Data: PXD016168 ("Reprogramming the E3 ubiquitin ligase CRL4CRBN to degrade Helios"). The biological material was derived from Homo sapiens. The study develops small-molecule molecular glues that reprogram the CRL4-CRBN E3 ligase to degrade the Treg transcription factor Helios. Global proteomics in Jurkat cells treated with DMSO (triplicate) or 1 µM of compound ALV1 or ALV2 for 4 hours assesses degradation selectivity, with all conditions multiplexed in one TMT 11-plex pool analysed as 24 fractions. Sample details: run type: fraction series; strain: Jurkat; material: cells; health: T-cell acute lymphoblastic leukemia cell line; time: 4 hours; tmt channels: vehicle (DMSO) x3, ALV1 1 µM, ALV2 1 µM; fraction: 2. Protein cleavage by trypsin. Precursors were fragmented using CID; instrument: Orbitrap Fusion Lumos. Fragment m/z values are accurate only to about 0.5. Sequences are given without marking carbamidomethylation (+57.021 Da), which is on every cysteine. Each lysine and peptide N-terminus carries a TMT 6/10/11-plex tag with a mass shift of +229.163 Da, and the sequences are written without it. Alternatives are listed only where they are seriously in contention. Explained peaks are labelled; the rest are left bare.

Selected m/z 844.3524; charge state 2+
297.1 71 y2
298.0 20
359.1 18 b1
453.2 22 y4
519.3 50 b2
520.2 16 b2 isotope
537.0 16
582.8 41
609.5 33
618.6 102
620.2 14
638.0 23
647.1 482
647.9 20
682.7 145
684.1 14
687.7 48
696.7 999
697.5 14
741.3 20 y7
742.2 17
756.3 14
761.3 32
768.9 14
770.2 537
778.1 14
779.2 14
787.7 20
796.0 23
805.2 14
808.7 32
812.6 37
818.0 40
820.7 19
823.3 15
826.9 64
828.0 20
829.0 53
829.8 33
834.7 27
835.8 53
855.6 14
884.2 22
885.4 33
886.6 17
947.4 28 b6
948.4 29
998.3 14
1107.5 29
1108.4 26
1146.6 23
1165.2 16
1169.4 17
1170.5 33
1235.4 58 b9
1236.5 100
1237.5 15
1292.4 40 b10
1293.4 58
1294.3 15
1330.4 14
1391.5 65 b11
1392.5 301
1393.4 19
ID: ECPSDECGAGVFM (0.90)
Molecular formula: C66[13C]4H107N16[15N]O25S3
Monoisotopic mass: 1686.6891 Da
Mass error: +0.7 ppm
Matched intensity: 9%
Bonds covered: 6 of 12
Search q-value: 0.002
Protein: Ubiquitin-ribosomal protein eS31 fusion protein (RPS27A, P62979)
Position in protein: 120-132
Organism: Homo sapiens
Neutral mass: 1686.690 Da
Order not shown by the fragments: P3-E6, C7-A9, F12-M13